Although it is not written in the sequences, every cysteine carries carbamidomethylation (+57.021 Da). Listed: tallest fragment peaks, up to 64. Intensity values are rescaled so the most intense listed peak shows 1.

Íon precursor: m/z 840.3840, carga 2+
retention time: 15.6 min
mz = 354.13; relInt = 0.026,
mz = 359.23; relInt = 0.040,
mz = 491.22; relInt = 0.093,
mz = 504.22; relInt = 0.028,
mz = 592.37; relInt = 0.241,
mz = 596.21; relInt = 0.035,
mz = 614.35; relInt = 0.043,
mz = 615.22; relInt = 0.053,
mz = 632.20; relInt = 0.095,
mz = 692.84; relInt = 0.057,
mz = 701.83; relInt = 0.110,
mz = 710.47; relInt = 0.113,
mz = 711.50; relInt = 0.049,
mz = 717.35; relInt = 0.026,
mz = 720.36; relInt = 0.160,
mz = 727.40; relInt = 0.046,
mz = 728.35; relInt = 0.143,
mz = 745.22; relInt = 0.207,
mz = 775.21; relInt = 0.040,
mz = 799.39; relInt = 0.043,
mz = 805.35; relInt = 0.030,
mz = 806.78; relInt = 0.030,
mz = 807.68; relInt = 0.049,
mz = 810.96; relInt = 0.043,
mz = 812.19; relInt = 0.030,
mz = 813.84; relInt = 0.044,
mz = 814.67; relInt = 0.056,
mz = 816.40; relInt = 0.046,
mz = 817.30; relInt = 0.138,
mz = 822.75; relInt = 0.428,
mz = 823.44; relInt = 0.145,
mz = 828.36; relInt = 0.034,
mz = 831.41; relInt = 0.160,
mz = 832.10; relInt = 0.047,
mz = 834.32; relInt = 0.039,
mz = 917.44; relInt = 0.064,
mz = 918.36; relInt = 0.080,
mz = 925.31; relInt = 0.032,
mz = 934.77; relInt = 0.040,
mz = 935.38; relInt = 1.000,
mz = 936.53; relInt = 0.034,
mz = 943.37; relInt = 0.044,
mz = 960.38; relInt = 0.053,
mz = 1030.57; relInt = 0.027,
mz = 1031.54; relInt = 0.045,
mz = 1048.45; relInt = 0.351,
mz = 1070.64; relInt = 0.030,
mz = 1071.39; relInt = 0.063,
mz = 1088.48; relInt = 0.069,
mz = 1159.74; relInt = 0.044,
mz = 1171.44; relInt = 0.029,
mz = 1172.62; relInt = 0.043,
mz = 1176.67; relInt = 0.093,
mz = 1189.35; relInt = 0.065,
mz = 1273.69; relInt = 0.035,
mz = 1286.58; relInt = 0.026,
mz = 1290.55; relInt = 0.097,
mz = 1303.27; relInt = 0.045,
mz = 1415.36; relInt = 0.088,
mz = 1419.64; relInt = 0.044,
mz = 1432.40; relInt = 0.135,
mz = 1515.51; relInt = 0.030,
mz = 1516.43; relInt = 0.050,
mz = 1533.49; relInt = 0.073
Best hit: MEENQITNQTNETK, probability 99%
Modifications: none
Monoisotopic mass: 1678.7468 Da
Precursor mass error: +3.9 ppm
Bond coverage: 11 of 13
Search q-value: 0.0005
From protein: Protein translocase subunit SecE (secE, A0A136WBT2)
Position in protein: 1-14
Residues whose order the peaks leave open: M1-E2, N11-E12
Fragment annotation:
359.23	y3-H2O
491.22	y4
504.22	b4
592.37	y5
614.35	b5-H2O
615.22	b5-NH3
632.20	b5
710.47	y12 2+
717.35	a6
720.36	y6
727.40	b6-H2O
728.35	b6-NH3
745.22	b6
816.40	y7-H2O
817.30	y7-NH3
828.36	b7-H2O
831.41	prec-H2O 2+
834.32	y7
917.44	y8-H2O
918.36	y8-NH3
935.38	y8
936.53	y8 iso1
943.37	b8-NH3
960.38	b8
1030.57	y9-H2O
1031.54	y9-NH3
1048.45	y9
1071.39	b9-NH3
1088.48	b9
1171.44	b10-H2O
1176.67	y10
1189.35	b10
1273.69	y11-NH3
1286.58	b11-NH3
1290.55	y11
1415.36	b12-NH3
1419.64	y12
1432.40	b12
1515.51	b13-H2O
1516.43	b13-NH3
1533.49	b13

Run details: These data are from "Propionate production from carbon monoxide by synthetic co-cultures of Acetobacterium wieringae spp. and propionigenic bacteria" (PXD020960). The study covers Acetobacterium wieringae and Anaerotignum neopropionicum DSM 3847. The sample: strain: Acetobacterium wieringae strain JM + Anaerotignum neopropionicum DSM 3847; material: cell pellet; treatment: carbon monoxide with 20 mM acetate; medium: basal medium with 1 mM formate, 0.1 g/L yeast extract, 20 mM acetate, CO/N2/CO2 (50:30:20) headspace; time: day 15; extract: SDS lysate, in-gel trypsin digest; fraction: gel slice 3. Protease used: trypsin. Mass spectrometer LTQ Orbitrap, fragmentation CID. Fragment masses are of low resolution, good to about 0.5 m/z.